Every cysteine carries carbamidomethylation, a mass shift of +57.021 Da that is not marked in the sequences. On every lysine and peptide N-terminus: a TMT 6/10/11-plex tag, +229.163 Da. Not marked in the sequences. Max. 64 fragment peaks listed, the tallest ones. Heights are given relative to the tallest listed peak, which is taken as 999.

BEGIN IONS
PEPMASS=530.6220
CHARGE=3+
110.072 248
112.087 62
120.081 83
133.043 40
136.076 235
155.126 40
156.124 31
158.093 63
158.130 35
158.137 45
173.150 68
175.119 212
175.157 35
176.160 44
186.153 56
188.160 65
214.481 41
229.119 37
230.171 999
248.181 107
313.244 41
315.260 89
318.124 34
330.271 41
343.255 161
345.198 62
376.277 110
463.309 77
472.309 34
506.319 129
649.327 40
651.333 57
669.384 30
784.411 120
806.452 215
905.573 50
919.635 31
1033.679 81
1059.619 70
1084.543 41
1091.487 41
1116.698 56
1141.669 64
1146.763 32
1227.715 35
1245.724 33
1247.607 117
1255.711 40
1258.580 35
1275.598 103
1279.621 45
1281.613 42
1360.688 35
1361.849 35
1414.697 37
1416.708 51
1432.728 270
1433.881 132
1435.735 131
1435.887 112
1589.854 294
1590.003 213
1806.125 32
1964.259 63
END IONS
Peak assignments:
* 112.087 = R-NH3 immonium
* 133.043 = C(cam) immonium
* 136.076 = Y immonium
* 158.093 = y1-NH3
* 175.119 = y1
* 230.171 = intact tag
* 315.260 = a1
* 318.124 = y2-NH3
* 343.255 = b1
* 506.319 = b2
* 669.384 = b3
* 784.411 = b4
* 806.452 = y4
* 1084.543 = y6
* 1141.669 = b5
* 1227.715 = a6
* 1247.607 = y7
* 1255.711 = b6
* 1589.854 = precursor
Peptide call: LYYDKNCR
Certainty: 99%
PTMs: only the fixed ones | Calculated mass: 1588.8437 Da | Mass error: +0.3 ppm | Intensity explained: 49% | Backbone bonds with an ion: 7 of 7 | Protein match: Serine/threonine-protein kinase TAO3 (TAOK3, Q9H2K8) | Protein's organism: Homo sapiens | Observed mass: 1588.844 Da | Order not fixed by the main ion series: none

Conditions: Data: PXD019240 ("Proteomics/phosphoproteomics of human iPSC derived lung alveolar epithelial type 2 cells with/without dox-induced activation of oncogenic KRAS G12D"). organism=Homo sapiens. The proteins had been digested by trypsin. Instrument for these spectra: Q Exactive HF-X. Fragment m/z values are singly charged equivalents where a charge could be assigned, and as recorded otherwise.